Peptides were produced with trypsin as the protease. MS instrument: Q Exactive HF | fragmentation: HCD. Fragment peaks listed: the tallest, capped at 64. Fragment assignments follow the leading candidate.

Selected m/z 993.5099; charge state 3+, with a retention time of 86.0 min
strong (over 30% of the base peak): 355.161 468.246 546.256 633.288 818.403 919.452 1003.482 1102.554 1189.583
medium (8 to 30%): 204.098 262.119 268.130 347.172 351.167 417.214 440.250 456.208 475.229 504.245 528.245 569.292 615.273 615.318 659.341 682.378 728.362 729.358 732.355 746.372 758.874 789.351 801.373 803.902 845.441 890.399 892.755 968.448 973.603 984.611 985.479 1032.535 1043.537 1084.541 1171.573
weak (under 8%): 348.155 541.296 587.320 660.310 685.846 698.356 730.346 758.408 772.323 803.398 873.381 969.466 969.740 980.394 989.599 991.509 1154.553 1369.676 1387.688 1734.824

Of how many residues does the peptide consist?
27 residues in total.

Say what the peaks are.
204.098 = y2 | 351.167 = y3 | 818.403 = y7 | 919.452 = y8 | 1032.535 = y9 | 347.172 = b3 | 475.229 = b4 | 660.310 = b6 | 789.351 = b7 | 890.399 = b8 | 1003.482 = b9 | 1102.554 = b10 | 1189.583 = b11 | 1387.688 = b13 | 1734.824 = b16 | 801.373 = y7-NH3 | 772.323 = b7-NH3 | 873.381 = b8-NH3 | 985.479 = b9-H2O | 1084.541 = b10-H2O | 1171.573 = b11-H2O | 1369.676 = b13-H2O | 262.119 = int. FN | 348.155 = int. FAE | 355.161 = int. PEQ | 417.214 = int. PTFA | 456.208 = int. TPEQ | 468.246 = int. PEQI | 546.256 = int. PTFAE | 615.318 = int. PEQIF | 659.341 = int. PTFAEL | 729.358 = int. PEQIFN

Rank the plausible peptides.
QAFQGQETLVSPTFAELVLTPEQIFNA
Conf.: 99%

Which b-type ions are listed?
b3, b4, b6, b7, b8, b9, b10, b11, b13 and b16.

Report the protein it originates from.
Slr1378 protein (slr1378, P73158), residues 211 to 237.